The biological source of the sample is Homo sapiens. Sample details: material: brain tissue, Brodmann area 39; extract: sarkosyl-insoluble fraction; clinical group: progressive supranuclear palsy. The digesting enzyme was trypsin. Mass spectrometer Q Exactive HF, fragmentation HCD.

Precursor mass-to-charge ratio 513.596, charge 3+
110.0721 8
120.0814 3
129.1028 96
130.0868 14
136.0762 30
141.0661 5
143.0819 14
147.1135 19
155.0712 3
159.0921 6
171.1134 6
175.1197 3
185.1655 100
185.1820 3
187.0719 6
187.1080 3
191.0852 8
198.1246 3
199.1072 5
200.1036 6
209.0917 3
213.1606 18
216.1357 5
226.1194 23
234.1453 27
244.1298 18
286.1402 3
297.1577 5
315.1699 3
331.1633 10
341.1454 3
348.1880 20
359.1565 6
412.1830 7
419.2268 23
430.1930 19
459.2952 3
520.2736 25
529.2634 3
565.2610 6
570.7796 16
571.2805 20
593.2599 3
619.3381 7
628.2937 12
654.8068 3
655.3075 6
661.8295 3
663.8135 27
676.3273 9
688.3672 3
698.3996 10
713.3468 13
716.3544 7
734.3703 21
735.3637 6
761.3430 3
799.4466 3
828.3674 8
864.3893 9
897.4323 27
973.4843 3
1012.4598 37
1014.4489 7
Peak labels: 185.17 = a2, 129.10 = y1-H2O, 1012.46 = y9, 136.08 = imm Y, 234.15 = y2, 663.81 = y12^2, 897.43 = y8, 520.27 = y5, 419.23 = y4, 734.37 = y7, 348.19 = y3, 571.28 = y10^2+i, 147.11 = y1, 430.19 = ADKD internal, 213.16 = b2, 244.13 = DK internal, 570.78 = y10^2, 130.09 = y1-NH3, 713.35 = y13^2, 628.29 = y11^2, 331.16 = y3-NH3, 716.35 = y7-H2O, 619.34 = y6, 359.16 = DKD internal, 187.07 = AD internal, 171.11 = VA internal, 216.14 = y2-H2O, 654.81 = y12-H2O^2, 286.14 = VAD internal
Leading candidate: IVADKDYS(+27.99)VTANSK
ID confidence: 90%
Modifications: formylation on S8; Elemental formula: C66H107N17O25; Calculated monoisotopic mass: 1537.7624 Da; Matched intensity: 76%; Observed mass: 1537.766 Da